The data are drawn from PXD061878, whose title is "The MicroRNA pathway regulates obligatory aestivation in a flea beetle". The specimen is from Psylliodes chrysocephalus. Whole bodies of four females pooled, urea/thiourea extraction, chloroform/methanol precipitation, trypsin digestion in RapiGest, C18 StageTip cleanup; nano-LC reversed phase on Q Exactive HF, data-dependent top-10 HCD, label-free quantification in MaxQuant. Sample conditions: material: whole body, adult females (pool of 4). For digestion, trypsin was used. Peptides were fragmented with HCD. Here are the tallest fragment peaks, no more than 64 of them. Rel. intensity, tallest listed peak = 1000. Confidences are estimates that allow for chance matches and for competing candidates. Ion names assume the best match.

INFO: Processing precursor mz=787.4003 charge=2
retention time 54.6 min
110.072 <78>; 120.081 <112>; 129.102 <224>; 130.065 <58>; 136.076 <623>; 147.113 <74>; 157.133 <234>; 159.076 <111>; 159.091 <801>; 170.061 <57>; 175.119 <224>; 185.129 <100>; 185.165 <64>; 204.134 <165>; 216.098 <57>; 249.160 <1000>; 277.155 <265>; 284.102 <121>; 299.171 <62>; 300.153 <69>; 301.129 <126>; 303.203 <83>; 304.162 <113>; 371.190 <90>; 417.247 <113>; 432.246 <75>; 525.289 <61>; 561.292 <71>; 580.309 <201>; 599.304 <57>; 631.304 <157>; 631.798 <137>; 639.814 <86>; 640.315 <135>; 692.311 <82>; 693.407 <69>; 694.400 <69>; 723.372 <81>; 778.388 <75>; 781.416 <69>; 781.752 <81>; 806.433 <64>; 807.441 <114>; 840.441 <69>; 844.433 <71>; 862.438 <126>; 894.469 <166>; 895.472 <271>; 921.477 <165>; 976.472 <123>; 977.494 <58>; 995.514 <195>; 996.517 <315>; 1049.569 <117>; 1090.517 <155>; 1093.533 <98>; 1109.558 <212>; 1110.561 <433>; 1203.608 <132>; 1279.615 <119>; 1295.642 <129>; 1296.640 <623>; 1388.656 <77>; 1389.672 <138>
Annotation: 147.113 y1 +K; 204.134 y2 +G; 303.203 y3 +V; 432.246 y4 +E; 561.292 y5 +E; 862.438 y8 +GLM; 976.472 y9 +N; 1090.517 y10 +N; 1203.608 y11 +L; 1389.672 y13 +N[Deamidated]A; 185.129 b2 +AL; 300.153 b3 +N[Deamidated]; 371.190 b4 +A; 129.102 y1-H2O; 844.433 y8-H2O; 580.309 b6-H2O; 995.514 b10-H2O; 157.133 a2; 778.388 precursor-H2O++; 299.171 internal ALN
Likeliest peptide: ALN[Deamidated]ALNNGLMEEVGK
Confidence: 98%
Modifications: deamidation on N3 | Molecular formula: C66H112N18O24S | Monoisotopic mass: 1572.7818 Da | Explained intensity: 23% | Bond coverage: 11 of 14 | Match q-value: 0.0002